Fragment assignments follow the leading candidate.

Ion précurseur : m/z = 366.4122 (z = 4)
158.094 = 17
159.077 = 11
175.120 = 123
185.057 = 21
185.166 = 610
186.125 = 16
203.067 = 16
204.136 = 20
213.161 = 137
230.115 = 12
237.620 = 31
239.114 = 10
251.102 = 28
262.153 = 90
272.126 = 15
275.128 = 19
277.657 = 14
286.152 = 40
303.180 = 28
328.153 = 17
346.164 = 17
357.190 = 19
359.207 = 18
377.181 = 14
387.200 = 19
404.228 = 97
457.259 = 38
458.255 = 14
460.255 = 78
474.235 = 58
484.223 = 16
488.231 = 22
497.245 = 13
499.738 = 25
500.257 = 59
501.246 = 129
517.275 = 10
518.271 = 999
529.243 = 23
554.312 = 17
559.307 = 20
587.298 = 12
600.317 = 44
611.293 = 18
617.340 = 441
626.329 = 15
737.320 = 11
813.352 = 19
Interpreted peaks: 175.120 y1, 262.153 y2, 377.181 y3, 474.235 y4, 237.620 y4^2+, 611.293 y5, 813.352 y7, 499.738 y9^2+, 737.320 b7, 158.094 y1-NH3, 159.077 a2
Assignment: ADDYGKSDHPDSR
Confidence in the match: very likely
Modifications: none
Molecular formula: C59H87N19O25
Error: +5.2 ppm
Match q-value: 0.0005

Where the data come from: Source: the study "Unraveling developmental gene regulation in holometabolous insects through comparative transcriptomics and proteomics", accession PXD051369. The biological source of the sample is Bombyx mori. Conditions of this sample: material: whole animal; time: egg, freshly laid (white); stage: egg. Proteolysis was carried out with trypsin. The mass spectrometer used was Orbitrap Exploris 480, with HCD as the fragmentation method.